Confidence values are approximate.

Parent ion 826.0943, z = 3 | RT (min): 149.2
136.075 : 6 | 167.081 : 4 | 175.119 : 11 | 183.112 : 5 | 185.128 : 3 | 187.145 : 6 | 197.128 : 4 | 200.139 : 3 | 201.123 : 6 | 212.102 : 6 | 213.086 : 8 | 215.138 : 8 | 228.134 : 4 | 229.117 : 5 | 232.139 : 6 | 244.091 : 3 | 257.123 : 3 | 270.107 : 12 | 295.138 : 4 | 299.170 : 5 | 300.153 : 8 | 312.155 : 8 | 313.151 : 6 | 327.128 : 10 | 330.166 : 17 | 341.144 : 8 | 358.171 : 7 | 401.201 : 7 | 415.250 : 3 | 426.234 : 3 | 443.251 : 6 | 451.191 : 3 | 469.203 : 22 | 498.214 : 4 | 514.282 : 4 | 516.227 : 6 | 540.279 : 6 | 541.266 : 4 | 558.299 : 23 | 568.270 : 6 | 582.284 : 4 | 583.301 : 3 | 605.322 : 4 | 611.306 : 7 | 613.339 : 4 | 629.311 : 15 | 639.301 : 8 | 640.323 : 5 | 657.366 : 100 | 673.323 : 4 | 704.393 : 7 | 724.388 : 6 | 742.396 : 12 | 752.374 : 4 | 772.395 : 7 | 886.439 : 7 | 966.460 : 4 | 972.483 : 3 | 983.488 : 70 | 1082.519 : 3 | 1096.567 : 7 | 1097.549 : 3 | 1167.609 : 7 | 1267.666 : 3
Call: ITDLADLPDGAQVAIPNDPTNLGR
Certainty: 99%
Competing matches: none
Elemental formula: C106H174N30O38 | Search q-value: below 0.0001 | Source protein: Lipoprotein (metQ, B4F246) | Species: Proteus mirabilis | Neutral mass: 2475.261 Da | Residues the ladder does not order: I1-T2, P8-V13, P19-L22
Peaks accounted for:
136.075 : 6 ? | 167.081 : 4 ? | 175.119 : 11 y1 | 183.112 : 5 ? | 185.128 : 3 int. LA | 187.145 : 6 a2 | 197.128 : 4 b2-H2O | 200.139 : 3 int. QV-CO | 201.123 : 6 int. DL-CO | 212.102 : 6 int. PN | 213.086 : 8 int. PD | 215.138 : 8 b2 | 228.134 : 4 int. QV | 229.117 : 5 int. DL | 232.139 : 6 y2 | 244.091 : 3 int. DGA | 257.123 : 3 int. GAQ | 270.107 : 12 int. PDG | 295.138 : 4 int. PTN-H2O | 299.170 : 5 int. AQV | 300.153 : 8 int. DLA | 312.155 : 8 b3-H2O | 313.151 : 6 int. PTN | 327.128 : 10 int. PND | 330.166 : 17 b3 | 341.144 : 8 int. PDGA | 358.171 : 7 ? | 401.201 : 7 int. TDLA | 415.250 : 3 ? | 426.234 : 3 int. PTNL | 443.251 : 6 b4 | 451.191 : 3 ? | 469.203 : 22 int. PDGAQ | 498.214 : 4 ? | 514.282 : 4 b5 | 516.227 : 6 ? | 540.279 : 6 y10-NH3 2+ | 541.266 : 4 ? | 558.299 : 23 ? | 568.270 : 6 int. PDGAQV | 582.284 : 4 ? | 583.301 : 3 ? | 605.322 : 4 ? | 611.306 : 7 b6-H2O | 613.339 : 4 ? | 629.311 : 15 b6 | 639.301 : 8 ? | 640.323 : 5 ? | 657.366 : 100 y6 | 673.323 : 4 ? | 704.393 : 7 ? | 724.388 : 6 b7-H2O | 742.396 : 12 b7 | 752.374 : 4 ? | 772.395 : 7 y7 | 886.439 : 7 y8 | 966.460 : 4 y9-NH3 | 972.483 : 3 ? | 983.488 : 70 y9 | 1082.519 : 3 ? | 1096.567 : 7 y10 | 1097.549 : 3 ? | 1167.609 : 7 y11 | 1267.666 : 3 ?

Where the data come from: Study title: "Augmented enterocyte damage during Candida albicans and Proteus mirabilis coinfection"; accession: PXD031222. Organisms in this study: Candida albicans and Proteus mirabilis HI4320. The proteins had been digested by trypsin. For these measurements the instrument was Q Exactive HF.